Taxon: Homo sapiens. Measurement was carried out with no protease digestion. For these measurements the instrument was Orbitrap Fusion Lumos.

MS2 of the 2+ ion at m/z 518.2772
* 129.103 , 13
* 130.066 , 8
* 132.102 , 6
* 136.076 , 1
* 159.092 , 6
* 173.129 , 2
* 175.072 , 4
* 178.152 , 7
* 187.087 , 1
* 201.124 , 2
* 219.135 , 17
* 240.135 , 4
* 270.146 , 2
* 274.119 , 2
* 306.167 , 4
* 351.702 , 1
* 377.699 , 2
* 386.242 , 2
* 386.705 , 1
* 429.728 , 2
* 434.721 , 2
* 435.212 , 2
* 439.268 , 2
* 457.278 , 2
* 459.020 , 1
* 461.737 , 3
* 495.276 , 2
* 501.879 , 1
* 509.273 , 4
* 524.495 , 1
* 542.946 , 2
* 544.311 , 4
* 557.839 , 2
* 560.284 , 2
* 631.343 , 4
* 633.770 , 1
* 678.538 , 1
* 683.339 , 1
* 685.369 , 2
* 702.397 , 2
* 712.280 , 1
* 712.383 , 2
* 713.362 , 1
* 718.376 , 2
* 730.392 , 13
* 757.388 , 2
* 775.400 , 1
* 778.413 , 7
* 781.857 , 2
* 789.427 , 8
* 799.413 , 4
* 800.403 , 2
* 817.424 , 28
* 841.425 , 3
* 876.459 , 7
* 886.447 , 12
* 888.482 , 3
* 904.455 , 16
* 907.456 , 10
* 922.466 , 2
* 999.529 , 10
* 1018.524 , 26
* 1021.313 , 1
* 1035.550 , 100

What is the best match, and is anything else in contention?
KEKASWSSL (confidence 0.99)

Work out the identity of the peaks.
132.102 (y1), 219.135 (y2), 306.167 (y3), 778.413 (y7), 907.456 (y8), 386.242 (b3), 457.278 (b4), 544.311 (b5), 730.392 (b6), 817.424 (b7), 904.455 (b8), 201.124 (y2-H2O), 240.135 (b2-H2O), 439.268 (b4-H2O), 712.383 (b6-H2O), 713.362 (b6-NH3), 799.413 (b7-H2O), 800.403 (b7-NH3), 886.447 (b8-H2O), 702.397 (a6), 789.427 (a7), 876.459 (a8), 509.273 (parent-H2O++), 1035.550 (parent), 159.092 (immonium W)

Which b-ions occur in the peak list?
b3, b4, b5, b6, b7 and b8.

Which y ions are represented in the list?
y1, y2, y3, y7 and y8.

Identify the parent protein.
Cytochrome c oxidase subunit 4 isoform 1, mitochondrial (COX4I1, P13073), residues 65 to 73.

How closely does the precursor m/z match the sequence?
The error is +0.2 ppm, given a calculated m/z of 518.2771.